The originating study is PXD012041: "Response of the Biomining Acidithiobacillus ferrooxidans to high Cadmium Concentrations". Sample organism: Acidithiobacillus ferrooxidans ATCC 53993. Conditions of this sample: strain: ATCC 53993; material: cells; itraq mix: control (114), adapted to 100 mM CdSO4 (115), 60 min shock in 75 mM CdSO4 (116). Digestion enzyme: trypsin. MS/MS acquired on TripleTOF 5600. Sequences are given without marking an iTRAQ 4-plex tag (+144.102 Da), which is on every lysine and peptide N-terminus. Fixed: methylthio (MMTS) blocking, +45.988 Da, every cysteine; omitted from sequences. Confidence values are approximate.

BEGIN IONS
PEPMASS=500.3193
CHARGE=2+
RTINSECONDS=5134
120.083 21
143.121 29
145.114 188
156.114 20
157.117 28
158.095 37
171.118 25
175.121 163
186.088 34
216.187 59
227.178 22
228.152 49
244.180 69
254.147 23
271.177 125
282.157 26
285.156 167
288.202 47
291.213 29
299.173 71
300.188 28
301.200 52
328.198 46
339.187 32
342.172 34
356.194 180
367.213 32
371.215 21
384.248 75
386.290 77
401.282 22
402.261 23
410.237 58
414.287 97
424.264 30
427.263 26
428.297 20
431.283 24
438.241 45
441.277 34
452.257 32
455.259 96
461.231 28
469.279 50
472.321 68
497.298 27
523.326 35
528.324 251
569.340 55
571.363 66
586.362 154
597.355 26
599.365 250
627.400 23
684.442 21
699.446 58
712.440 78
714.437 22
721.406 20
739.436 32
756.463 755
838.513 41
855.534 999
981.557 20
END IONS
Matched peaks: y1-NH3 158.095 | y1 175.121 | NA internal 186.088 | a1 216.187 | y4-NH3^2 228.152 | b1 244.180 | y2-NH3 271.177 | GIN internal 285.156 | y2 288.202 | INA internal 299.173 | b2 301.200 | GINA internal 356.194 | a3 386.290 | y3 401.282 | b3 414.287 | y4 472.321 | b4 528.324 | y5-NH3 569.340 | a5 571.363 | y5 586.362 | b5 599.365 | y6 699.446 | b6 712.440 | y7-NH3 739.436 | y7 756.463
Top hit: VGINAILR
Assignment confidence: confident, 99%
Mods: only the fixed ones
Chemical formula: C42[13C]3H82N13[15N]O11
Error: -11.8 ppm
Explained intensity: 56%
Bond coverage: 7 of 7
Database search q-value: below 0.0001
From protein: 2,3,4,5-tetrahydropyridine-2,6-dicarboxylate N-succinyltransferase (dapD, A0A2W1K3Z8)
Position in protein: 265-272
Neutral mass: 998.624 Da
Order not shown by the fragments: none